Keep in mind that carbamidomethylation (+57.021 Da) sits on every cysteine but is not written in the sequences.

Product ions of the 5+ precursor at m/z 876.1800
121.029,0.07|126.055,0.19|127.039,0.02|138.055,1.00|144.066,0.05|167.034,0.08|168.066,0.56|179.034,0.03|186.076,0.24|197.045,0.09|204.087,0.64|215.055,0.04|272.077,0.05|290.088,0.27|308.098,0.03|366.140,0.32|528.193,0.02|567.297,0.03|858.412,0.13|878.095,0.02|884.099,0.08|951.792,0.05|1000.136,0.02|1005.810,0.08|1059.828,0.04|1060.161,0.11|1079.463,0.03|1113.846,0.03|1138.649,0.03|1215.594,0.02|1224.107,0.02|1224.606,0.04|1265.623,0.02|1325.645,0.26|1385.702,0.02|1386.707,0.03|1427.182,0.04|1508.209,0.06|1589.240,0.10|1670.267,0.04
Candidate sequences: no reliable match

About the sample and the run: The sample is from Mus musculus. The sample: material: blood plasma. Protein cleavage by trypsin. Fragment ions were generated by HCD.